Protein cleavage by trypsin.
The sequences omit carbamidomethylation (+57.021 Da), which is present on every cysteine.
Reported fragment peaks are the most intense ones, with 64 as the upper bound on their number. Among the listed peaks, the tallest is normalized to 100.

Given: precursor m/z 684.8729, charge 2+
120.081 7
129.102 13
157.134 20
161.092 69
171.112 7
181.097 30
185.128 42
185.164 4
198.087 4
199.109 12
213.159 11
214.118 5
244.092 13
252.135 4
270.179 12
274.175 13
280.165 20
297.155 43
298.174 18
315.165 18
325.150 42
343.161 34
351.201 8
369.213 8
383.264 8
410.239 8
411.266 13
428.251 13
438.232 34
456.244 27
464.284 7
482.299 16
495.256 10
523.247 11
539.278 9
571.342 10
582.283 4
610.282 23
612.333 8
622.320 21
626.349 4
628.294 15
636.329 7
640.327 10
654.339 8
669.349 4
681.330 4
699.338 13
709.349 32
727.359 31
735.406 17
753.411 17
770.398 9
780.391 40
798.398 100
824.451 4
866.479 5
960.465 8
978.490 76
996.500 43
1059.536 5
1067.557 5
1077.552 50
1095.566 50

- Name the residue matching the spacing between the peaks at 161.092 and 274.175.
  Spacing 113.083 -> leucine or isoleucine (L/I), residue mass 113.084.

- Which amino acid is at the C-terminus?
  It is alanine (A).

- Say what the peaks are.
  157.134 → internal LA-CO
161.092 → y2
171.112 → internal LG
181.097 → internal PT-H2O
185.128 → internal LA
185.164 → internal VL-CO
199.109 → internal PT
213.159 → internal VL
214.118 → internal GGV
244.092 → b3
270.179 → internal GVL
274.175 → y3
280.165 → internal PTV-H2O
298.174 → internal PTV
315.165 → a4
325.150 → b4-H2O
343.161 → b4
369.213 → internal VAPT
428.251 → a5
438.232 → b5-H2O
456.244 → b5
482.299 → internal PTVLA
495.256 → b6-H2O
571.342 → y6
610.282 → b7-H2O
628.294 → b7
709.349 → b8-H2O
727.359 → b8
770.398 → a9
780.391 → b9-H2O
798.398 → b9
978.490 → b11-H2O
996.500 → b11
1077.552 → b12-H2O
1095.566 → b12

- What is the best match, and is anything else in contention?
  EGGVLGDVAPTVLAA (firm)

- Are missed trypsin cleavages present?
  Missed cleavages: none.

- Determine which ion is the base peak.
  The peak at m/z 798.398 is assigned to b9, which represents the first 9 residues (EGGVLGDVA), charge 1+.

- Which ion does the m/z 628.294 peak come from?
  Ion b7 is the peak at m/z 628.294: the first 7 residues (EGGVLGD), charge 1+.

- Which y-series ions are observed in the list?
  y2, y3 and y6.